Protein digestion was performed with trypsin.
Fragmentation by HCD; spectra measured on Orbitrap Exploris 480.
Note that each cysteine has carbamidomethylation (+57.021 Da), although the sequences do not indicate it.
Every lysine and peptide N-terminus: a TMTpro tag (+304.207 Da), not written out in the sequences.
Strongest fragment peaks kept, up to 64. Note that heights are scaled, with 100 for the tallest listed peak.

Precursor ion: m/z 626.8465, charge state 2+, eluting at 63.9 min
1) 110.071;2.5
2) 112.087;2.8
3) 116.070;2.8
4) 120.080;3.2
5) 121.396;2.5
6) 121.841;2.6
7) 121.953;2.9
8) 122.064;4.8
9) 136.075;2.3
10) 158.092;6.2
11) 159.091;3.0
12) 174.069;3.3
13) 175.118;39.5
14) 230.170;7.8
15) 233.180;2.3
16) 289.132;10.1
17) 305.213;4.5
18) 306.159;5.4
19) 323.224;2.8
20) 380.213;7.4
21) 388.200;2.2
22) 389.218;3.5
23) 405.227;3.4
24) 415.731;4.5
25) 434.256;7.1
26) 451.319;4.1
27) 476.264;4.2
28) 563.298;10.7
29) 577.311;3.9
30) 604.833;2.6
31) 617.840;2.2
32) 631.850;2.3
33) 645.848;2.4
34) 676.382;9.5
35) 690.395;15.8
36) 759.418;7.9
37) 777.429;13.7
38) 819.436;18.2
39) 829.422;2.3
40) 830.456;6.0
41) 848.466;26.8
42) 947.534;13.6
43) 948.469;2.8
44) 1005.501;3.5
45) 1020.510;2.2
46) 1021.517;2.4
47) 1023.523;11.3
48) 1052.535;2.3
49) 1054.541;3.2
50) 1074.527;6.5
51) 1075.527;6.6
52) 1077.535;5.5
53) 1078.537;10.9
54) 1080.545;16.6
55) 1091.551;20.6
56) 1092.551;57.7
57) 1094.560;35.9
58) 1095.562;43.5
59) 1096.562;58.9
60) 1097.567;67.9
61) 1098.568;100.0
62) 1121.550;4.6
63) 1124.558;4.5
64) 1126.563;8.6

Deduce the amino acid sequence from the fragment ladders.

Precursor record: m/z 626.8465 | charge 2+ | neutral mass 1251.678 Da.

y series, C-terminal residue first, counted from water plus a proton (19.018):
y1 175.118: +156.100 = R
y2 306.159: +131.041 = M
y3 405.227: +99.068 = V
y4 476.264: +71.037 = A
y5 577.311: +101.047 = T
y6 690.395: +113.084 = L/I
y7 819.436: +129.041 = E
Interval from the last y ion to the full peptide (MH+): 433.25 = E with the terminal +304.21

The b series goes from the N-terminus, and its starting value is a proton (1.007):
b1 434.256: +433.249 = E with the terminal +304.21
b2 563.298: +129.042 = E
b3 676.382: +113.084 = L/I
b4 777.429: +101.047 = T
b5 848.466: +71.037 = A
b6 947.534: +99.068 = V
Last b -> MH+ - H2O (whole peptide): 287.14 = a mass that would fit M + R, or T + W

Assigned peptide EELTAVMR, theoretical mass 1251.682 Da. These steps cannot tell L from I.

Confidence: confident, 99%
Ions assigned:
mz,ion
112.087,Imm-R-NH3
158.092,y1-NH3
175.118,y1
289.132,y2-NH3
305.213,cleaved tag
306.159,y2
388.200,y3-NH3
405.227,y3
434.256,b1
476.264,y4
563.298,b2
577.311,y5
617.840,p-H2O++
676.382,b3
690.395,y6
759.418,b4-H2O
777.429,b4
819.436,y7
830.456,b5-H2O
848.466,b5
947.534,b6